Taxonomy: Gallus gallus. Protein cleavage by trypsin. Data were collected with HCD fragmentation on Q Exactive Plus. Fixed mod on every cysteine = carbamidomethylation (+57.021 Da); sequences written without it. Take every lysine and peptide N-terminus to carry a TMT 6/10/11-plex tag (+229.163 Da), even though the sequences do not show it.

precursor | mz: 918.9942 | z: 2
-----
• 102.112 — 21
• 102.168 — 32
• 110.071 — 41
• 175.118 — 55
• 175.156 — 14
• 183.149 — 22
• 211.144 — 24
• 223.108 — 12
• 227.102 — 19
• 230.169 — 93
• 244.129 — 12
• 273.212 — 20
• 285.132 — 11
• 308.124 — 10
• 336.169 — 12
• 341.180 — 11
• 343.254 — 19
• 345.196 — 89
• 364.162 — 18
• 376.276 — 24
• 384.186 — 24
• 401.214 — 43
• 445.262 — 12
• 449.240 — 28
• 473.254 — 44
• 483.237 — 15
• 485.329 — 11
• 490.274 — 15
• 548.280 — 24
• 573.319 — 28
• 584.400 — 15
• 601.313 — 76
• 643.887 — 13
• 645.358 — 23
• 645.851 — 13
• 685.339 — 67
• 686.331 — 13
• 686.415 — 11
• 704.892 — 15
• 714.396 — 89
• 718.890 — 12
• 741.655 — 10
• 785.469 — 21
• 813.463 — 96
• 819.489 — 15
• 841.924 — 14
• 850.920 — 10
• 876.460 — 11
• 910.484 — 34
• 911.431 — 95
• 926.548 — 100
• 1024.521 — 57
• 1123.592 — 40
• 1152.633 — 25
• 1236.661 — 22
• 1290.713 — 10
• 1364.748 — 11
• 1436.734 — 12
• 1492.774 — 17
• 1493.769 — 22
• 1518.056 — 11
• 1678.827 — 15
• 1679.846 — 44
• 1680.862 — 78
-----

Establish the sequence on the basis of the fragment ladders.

The precursor m/z of 918.9942 at charge 2+ translates to a neutral mass of 1835.974 Da.

y ladder, read from the C-terminal end, beginning with water plus a proton (19.018):
y1 175.118: +156.100 = R
y3 401.214: +226.096 = a gap consistent with E + P
y4 548.280: +147.066 = F
y5 685.339: +137.059 = H
y7 911.431: +226.092 = a gap consistent with E + P
y8 1024.521: +113.090 = L/I
y9 1123.592: +99.071 = V
y10 1236.661: +113.069 = L/I
y12 1492.774: +256.113 = a mass that would fit Q + Q
Final y -> MH+: 344.21 = D with the terminal +229.16

Start at 1.007 (a proton) and follow the b series from the N-terminus:
b1 345.196: +344.189 = D with the terminal +229.16
b2 473.254: +128.058 = Q
b3 601.313: +128.059 = Q
b4 714.396: +113.083 = L/I
b5 813.463: +99.067 = V
b6 926.548: +113.085 = L/I
b8 1152.633: +226.085 = a gap consistent with E + P

These steps get as far as DQQLVL[gap 226.085]HF[gap 226.096]R, leaving the gaps open. I and L are not distinguished.

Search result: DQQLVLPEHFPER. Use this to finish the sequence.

- PE: calculated 226.095, observed 226.085
- PE: calculated 226.095, observed 226.096
Its calculated mass is 1835.973 Da, and the precursor gives 1835.974.

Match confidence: 99%
Peak annotations:
  110.071 immonium H
  175.118 y1
  183.149 internal LP-28
  211.144 internal LP
  227.102 internal PE
  230.169 intact tag
  285.132 internal HF
  345.196 b1
  364.162 internal PEH
  384.186 y3-17
  401.214 y3
  445.262 a2
  473.254 b2
  548.280 y4
  573.319 a3
  601.313 b3
  645.358 b9^2
  685.339 y5
  714.396 b4
  718.890 b10^2
  785.469 a5
  813.463 b5
  910.484 parent-17^2
  911.431 y7
  926.548 b6
  1024.521 y8
  1123.592 y9
  1152.633 b8
  1236.661 y10
  1492.774 y12
  1493.769 y12 iso1